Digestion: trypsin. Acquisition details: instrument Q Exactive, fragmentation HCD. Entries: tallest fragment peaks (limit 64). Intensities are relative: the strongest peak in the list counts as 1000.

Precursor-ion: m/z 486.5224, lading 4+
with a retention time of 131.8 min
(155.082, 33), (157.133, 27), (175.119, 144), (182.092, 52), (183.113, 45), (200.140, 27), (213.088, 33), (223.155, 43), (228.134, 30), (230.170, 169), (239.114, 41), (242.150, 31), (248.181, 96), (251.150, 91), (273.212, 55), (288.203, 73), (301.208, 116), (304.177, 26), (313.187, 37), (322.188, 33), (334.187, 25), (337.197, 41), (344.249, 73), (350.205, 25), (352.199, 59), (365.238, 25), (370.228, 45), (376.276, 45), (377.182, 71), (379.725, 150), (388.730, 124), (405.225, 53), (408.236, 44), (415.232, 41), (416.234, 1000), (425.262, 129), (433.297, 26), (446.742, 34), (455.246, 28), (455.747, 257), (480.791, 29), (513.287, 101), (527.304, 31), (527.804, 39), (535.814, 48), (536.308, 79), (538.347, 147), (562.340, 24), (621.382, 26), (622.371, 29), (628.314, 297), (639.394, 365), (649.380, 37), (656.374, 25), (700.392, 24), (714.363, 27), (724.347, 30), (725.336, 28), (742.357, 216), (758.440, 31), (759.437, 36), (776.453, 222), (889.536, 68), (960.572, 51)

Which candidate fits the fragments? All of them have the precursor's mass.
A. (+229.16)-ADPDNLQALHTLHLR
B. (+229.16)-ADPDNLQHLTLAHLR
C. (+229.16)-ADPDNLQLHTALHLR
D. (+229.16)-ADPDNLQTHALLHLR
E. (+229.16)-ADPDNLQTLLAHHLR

A, (+229.16)-ADPDNLQALHTLHLR.

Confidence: 0.99
Explained peaks:
m/z 175.119: y1
m/z 200.140: int NL-CO
m/z 213.088: int DP
m/z 223.155: int LH-CO
m/z 228.134: int NL
m/z 230.170: whole tag
m/z 239.114: int HT
m/z 242.150: int LQ
m/z 251.150: int LH
m/z 273.212: a1
m/z 288.203: y2
m/z 301.208: b1
m/z 313.187: int LQA
m/z 322.188: int ALH
m/z 334.187: int LHT-H2O
m/z 352.199: int LHT
m/z 379.725: y6-H2O^2
m/z 388.730: y6^2
m/z 408.236: y3-NH3
m/z 416.234: b2
m/z 425.262: y3
m/z 480.791: y8^2
m/z 513.287: b3
m/z 535.814: y9-H2O^2
m/z 536.308: y9-NH3^2
m/z 538.347: y4
m/z 621.382: y5-H2O
m/z 622.371: y5-NH3
m/z 628.314: b4
m/z 639.394: y5
m/z 649.380: y11-H2O^2
m/z 714.363: a5
m/z 724.347: b5-H2O
m/z 725.336: b5-NH3
m/z 742.357: b5
m/z 758.440: y6-H2O
m/z 776.453: y6
m/z 889.536: y7
m/z 960.572: y8